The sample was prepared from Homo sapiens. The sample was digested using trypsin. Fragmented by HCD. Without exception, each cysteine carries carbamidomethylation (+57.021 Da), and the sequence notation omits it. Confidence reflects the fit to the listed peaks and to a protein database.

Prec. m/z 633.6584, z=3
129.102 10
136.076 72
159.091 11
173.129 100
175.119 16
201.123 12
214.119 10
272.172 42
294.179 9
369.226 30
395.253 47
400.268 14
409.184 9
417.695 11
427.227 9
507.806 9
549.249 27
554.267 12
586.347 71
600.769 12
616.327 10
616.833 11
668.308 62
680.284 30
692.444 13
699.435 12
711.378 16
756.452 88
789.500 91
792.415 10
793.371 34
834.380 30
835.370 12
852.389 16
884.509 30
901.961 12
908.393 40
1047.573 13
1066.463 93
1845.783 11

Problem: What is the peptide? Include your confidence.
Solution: PPMIDNPSYQGIWKPR
Estimated probability: 0.99
Other candidates: none

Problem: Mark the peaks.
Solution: y1 at 175.119; y2 at 272.172; y3 at 400.268; y4 at 586.347; y5 at 699.435; y6 at 756.452; y7 at 884.509; y8 at 1047.573; y10^2+ at 616.327; b5 at 554.267; b6 at 668.308; b8 at 852.389; b8-H2O at 834.380; b8-NH3 at 835.370; imm Y at 136.076; imm W at 159.091; y10^2+ M+1 at 616.833

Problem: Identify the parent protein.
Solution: Calnexin (CANX, P27824), residues 385 to 400.

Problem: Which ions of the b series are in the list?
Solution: b5, b6 and b8.